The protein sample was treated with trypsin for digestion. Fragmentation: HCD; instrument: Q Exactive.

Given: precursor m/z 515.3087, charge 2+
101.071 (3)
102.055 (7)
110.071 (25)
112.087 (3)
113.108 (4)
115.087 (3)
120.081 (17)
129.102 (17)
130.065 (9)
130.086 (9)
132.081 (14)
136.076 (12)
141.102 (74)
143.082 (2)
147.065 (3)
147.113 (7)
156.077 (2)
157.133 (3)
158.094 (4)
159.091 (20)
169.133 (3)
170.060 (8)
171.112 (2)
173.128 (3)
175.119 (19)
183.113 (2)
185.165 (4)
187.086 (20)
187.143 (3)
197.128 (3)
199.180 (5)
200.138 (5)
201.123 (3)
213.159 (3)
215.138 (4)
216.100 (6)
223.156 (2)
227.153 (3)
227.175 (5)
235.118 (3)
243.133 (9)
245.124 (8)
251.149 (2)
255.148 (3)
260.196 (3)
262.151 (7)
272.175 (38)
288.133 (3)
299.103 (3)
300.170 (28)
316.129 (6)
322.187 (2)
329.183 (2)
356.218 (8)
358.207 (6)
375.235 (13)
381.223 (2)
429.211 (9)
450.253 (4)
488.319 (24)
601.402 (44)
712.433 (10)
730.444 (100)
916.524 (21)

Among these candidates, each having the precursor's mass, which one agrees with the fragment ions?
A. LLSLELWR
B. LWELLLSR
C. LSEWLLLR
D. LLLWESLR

The peptide is LWELLLSR (B).

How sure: almost certain, 99%
Fragment ions: y1 = 175.119; y2 = 262.151; y3 = 375.235; y4 = 488.319; y5 = 601.402; y6 = 730.444; y7 = 916.524; b2 = 300.170; b3 = 429.211; y1-NH3 = 158.094; y2-NH3 = 245.124; y3-NH3 = 358.207; y6-H2O = 712.433; y7-NH3++ = 450.253; a2 = 272.175; internal LS-CO = 173.128; internal LS-H2O = 183.113; internal LL-CO = 199.180; internal LS = 201.123; internal EL-CO = 215.138; internal LL = 227.175; internal EL = 243.133; internal WE-CO = 288.133; internal WE = 316.129; internal ELL = 356.218; imm(E) = 102.055; imm(R-NH3) = 112.087; imm(W) = 159.091